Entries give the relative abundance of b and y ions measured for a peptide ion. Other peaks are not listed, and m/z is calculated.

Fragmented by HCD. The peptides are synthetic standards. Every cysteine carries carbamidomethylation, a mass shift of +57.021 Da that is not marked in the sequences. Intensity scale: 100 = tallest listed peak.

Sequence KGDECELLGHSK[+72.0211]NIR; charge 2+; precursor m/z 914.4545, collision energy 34
175.119 74 y1
288.203 11 y2
301.151 14 b3
402.246 13 y3
689.394 26 y5
826.453 28 y6
883.474 100 y7
996.559 55 y8
1002.456 17 b9
1109.643 38 y9
1238.685 15 y10

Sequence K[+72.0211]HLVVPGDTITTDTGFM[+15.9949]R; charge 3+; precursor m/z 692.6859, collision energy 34
175.119 41 y1
338.182 33 b2
451.266 26 b3
510.280 9 b9^2
526.244 10 y4
550.335 41 b4
627.292 23 y5
649.403 100 b5
714.327 4 y13^2
742.319 22 y6
843.367 19 y7
918.504 14 b8
944.414 48 y8
1019.552 30 b9
1057.498 6 y9

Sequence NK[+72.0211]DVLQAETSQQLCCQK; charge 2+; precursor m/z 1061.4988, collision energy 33
147.113 9 y1
315.166 89 b2
430.193 100 b3
529.262 41 b4

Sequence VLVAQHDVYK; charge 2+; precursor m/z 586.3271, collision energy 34
147.113 22 y1
213.160 100 b2
310.176 17 y2
312.228 12 b3
331.169 1 y5^2
383.265 2 b4
395.198 3 y6^2
409.245 10 y3
430.717 20 y7^2
480.251 30 y8^2
511.324 1 b5
524.271 19 y4
536.793 14 y9^2
648.383 1 b6
661.330 40 y5
763.410 15 b7
789.389 17 y6
860.426 83 y7
862.478 7 b8
959.495 77 y8
1025.542 2 b9
1072.579 11 y9

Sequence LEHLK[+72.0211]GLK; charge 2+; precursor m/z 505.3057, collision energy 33
147.113 35 y1
243.134 12 b2
260.197 9 y2
317.218 16 y3
380.193 29 b3
384.242 100 y6^2
448.764 15 y7^2
493.277 6 b4
517.334 34 y4
630.419 40 y5
693.393 7 b5
767.477 49 y6
863.499 7 b7
896.520 17 y7

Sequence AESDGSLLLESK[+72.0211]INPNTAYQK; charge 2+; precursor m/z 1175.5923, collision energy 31
147.113 14 y1
201.087 3 b2
275.171 4 y2
288.119 3 b3
438.235 23 y3
460.167 1 b5
509.272 18 y4
547.199 8 b6
610.320 14 y5
651.825 4 b12^2
660.284 11 b7
668.349 4 y11^2
724.362 12 y6
732.870 1 y12^2
773.368 21 b8
789.412 5 y13^2
821.415 100 y7
886.452 7 b9
921.460 4 b17^2
935.458 44 y8
1015.494 12 b10
1038.510 1 b19^2
1048.542 33 y9
1075.552 2 y19^2
1248.658 5 y10
1302.642 15 b12
1335.690 12 y11
1415.726 3 b13
1464.733 35 y12
1577.817 24 y13
1690.901 6 y14
1803.985 1 y15

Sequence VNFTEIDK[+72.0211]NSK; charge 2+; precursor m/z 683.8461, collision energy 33
147.113 29 y1
214.119 100 b2
234.145 11 y2
348.188 20 y3
361.187 15 b3
462.235 4 b4
548.304 37 y4
591.277 3 b5
663.331 59 y5
704.361 6 b6
776.415 75 y6
819.388 6 b7
905.457 81 y7
1006.505 99 y8
1153.573 68 y9
1267.616 17 y10

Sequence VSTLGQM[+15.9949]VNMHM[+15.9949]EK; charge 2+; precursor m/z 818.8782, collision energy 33
147.113 41 y1
276.155 45 y2
288.155 51 b3
423.191 68 y3
560.250 53 y4
691.290 39 y5
805.333 100 y6
1051.437 50 y8
1236.517 60 y10

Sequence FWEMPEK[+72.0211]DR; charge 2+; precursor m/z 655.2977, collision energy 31
175.119 36 y1
290.146 5 y2
334.155 79 b2
358.682 12 y5^2
424.203 11 y6^2
463.198 35 b3
490.262 8 y3
568.242 1 b8^2
581.763 1 y8^2
619.305 5 y4
716.357 100 y5
847.398 54 y6
976.440 92 y7
1162.520 3 y8

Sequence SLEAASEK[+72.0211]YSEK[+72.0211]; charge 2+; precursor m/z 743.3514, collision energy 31
201.123 100 b2
330.166 45 b3
348.177 10 y2
401.203 26 b4
435.209 28 y3
507.735 2 y7^2
526.251 16 b9^2
569.767 10 b10^2
598.272 19 y4
643.293 7 y10^2
688.315 9 b7
798.388 48 y5
927.431 24 y6
1014.463 85 y7
1051.494 3 b9
1085.500 69 y8
1138.526 10 b10
1156.537 26 y9
1267.569 5 b11
1285.579 49 y10